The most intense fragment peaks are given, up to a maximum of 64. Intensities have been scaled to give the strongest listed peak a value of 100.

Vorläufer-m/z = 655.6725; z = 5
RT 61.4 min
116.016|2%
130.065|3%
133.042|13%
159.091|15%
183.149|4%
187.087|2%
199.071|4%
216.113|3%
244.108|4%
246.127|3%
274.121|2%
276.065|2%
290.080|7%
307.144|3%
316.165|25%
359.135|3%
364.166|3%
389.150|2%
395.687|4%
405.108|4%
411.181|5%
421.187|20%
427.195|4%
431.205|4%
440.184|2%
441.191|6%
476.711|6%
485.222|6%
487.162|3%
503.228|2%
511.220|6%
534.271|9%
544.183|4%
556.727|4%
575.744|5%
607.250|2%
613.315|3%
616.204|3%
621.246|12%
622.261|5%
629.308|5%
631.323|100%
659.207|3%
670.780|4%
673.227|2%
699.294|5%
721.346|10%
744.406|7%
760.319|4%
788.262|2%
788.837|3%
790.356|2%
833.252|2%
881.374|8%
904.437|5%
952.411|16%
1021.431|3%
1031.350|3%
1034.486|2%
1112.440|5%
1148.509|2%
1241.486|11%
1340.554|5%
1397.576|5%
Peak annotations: 307.144: y(2); 364.166: y(3); 421.187: y(4); 534.271: y(5); 631.323: y(6); 316.165: y(6)^2+; 744.406: y(7); 904.437: y(8); 1148.509: y(10); 760.319: y(13)^2+; 788.837: y(14)^2+; 274.121: b(2); 411.181: b(3); 721.346: b(6); 881.374: b(7); 441.191: b(7)^2+; 952.411: b(8); 476.711: b(8)^2+; 1112.440: b(9); 556.727: b(9)^2+; 1241.486: b(10); 621.246: b(10)^2+; 1340.554: b(11); 670.780: b(11)^2+; 1397.576: b(12); 699.294: b(12)^2+; 133.042: a(1); 246.127: a(2); 216.113: internal GW-CO; 244.108: internal GW; 276.065: internal C(cam)D; 290.080: internal C(cam)E; 359.135: internal GWD; 389.150: internal C(cam)EV; 405.108: internal C(cam)DE; 487.162: internal PNC(cam)D; 616.204: internal PNC(cam)DE; 159.091: W immonium
Possible identities:
1. C(cam)IHPNVC(cam)AC(cam)EVGWDGPNC(cam)DEC(cam)IPLGGC(cam)K | very strong
Formula: C133H204N40O45S6 | Monoisotopic mass: 3273.3229 Da | Error: +1.0 ppm | Share of listed intensity explained: 80% | Backbone bonds with an ion: 19 of 27 | Neutral mass: 3273.326 Da | Order taken from the database: C1-I2, P4-V6, W13-D14, P16-C18, D19-E20, C27-K28

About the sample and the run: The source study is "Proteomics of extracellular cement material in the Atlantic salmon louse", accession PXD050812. This sample is of Lepeophtheirus salmonis origin. Experimental condition: material: cement (egg string material); time: adult female; extract: SDS-PAGE gel band at 100 kDa. enzyme=trypsin. Tandem mass spectra were obtained on Orbitrap Eclipse by means of HCD fragmentation.